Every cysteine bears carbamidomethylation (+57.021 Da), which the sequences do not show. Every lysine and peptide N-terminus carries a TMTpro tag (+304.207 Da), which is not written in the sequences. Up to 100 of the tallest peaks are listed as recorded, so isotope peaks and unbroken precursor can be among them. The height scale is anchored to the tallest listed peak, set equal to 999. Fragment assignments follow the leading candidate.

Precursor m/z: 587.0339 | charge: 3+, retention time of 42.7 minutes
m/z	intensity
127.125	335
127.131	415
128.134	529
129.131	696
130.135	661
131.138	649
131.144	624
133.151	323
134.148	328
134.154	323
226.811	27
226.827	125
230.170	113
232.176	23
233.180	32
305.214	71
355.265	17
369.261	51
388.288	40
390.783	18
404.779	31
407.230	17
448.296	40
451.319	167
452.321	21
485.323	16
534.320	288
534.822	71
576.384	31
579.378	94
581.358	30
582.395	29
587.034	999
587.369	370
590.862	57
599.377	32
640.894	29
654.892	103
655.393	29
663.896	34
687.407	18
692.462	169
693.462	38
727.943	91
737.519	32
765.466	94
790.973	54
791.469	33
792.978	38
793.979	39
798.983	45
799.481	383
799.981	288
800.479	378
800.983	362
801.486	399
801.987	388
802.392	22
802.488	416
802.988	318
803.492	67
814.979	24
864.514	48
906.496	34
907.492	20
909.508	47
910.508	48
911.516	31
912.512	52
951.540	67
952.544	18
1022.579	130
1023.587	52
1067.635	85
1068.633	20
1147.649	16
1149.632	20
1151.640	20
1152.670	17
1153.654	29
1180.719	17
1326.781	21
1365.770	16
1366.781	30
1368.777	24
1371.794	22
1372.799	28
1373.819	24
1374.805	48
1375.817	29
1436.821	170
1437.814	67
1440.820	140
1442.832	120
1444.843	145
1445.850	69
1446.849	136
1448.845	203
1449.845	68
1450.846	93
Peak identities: y1 +K = 451.319, y2 +Q = 579.378, y3 +L = 692.462, y5 +GD = 864.514, y6 +S = 951.540, y7 +A = 1022.579, b1 +K = 737.519, b1^2 = 369.261, b2^2 +A = 404.779, b3^2 +S = 448.296, b5 +GD = 1067.635, b5^2 = 534.320, b6 +L = 1180.719, b6^2 = 590.862, b7^2 +Q = 654.892, parent-17^3 = 581.358, parent^3 = 587.034, whole tag = 305.214, reporter ion = 127.125, reporter ion = 127.131, reporter ion = 128.134, reporter ion = 129.131, reporter ion = 130.135, reporter ion = 131.138, reporter ion = 131.144, reporter ion = 133.151, reporter ion = 134.148, reporter ion = 134.154, y1 13C = 452.321, b5^2 13C = 534.822, parent^3 13C = 587.369, b7^2 13C = 655.393, y3 13C = 693.462, y6 13C = 952.544, y7 13C = 1023.587, b5 13C = 1068.633
Interpretation: KASGDLQK (prob. 99%)
Matched intensity: 58%
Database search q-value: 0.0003
Stretches of unproven order: G4-D5

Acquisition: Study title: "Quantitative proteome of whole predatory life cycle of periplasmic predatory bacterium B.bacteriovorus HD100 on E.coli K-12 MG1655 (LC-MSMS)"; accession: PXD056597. Sample organism: Bdellovibrio bacteriovorus HD100. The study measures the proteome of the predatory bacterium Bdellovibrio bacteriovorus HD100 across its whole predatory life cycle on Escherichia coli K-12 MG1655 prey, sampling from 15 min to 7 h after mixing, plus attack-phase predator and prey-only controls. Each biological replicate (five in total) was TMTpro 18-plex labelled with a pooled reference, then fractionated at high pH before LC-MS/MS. Peptides were produced with trypsin as the protease. What were the spectra measured on? Orbitrap Fusion Lumos.